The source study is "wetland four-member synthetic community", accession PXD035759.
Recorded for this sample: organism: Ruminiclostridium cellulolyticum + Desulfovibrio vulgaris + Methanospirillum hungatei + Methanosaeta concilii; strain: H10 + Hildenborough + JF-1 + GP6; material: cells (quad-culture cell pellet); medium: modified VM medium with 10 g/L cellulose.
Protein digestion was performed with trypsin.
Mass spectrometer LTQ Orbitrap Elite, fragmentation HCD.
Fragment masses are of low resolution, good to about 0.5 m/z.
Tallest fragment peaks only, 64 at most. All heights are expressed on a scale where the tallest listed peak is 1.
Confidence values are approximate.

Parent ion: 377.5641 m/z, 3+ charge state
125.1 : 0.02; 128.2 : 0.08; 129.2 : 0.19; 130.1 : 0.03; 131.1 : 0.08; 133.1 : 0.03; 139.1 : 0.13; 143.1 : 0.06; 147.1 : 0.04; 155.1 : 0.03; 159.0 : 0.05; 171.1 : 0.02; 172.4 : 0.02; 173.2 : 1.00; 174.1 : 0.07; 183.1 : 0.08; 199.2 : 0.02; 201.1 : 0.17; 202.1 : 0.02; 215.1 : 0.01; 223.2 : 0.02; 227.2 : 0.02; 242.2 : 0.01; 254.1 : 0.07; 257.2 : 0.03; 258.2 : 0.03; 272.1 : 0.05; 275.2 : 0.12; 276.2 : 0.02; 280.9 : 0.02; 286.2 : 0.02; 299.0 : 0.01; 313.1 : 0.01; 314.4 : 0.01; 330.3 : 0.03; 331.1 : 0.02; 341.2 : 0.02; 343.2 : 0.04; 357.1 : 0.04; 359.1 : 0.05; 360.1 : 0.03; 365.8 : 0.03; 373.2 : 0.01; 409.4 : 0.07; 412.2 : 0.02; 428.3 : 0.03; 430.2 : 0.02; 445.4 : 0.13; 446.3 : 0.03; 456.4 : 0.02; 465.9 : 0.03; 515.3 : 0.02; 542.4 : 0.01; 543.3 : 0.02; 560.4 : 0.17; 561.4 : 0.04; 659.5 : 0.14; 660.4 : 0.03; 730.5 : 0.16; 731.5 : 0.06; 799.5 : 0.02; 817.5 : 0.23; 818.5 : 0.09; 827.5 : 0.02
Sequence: SILSAVDGIKK (very high, 99%)
PTMs: none
Formula: C50H91N13O16
Monoisotopic mass: 1129.6707 Da
Intensity explained: 70%
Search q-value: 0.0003
Source protein: Nucleotide sugar dehydrogenase (Ccel_2929, B8I8C3)
Location: 302-312
Neutral mass: 1129.670 Da
Order taken from the database: S1-I2, G8-I9
Marked peaks: 129.2 (y(1)-H2O), 147.1 (y(1)), 173.2 (a(2)), 183.1 (b(2)-H2O), 201.1 (b(2)), 223.2 (y(4)^2), 257.2 (y(2)-H2O), 275.2 (y(2)), 330.3 (y(6)^2), 365.8 (y(7)^2), 409.4 (y(8)^2), 428.3 (y(4)-NH3), 445.4 (y(4)), 446.3 (y(4) isotope), 465.9 (y(9)^2), 560.4 (y(5)), 561.4 (y(5) isotope), 659.5 (y(6)), 660.4 (y(6) isotope), 730.5 (y(7)), 731.5 (y(7) isotope), 799.5 (y(8)-H2O), 817.5 (y(8)), 818.5 (y(8) isotope)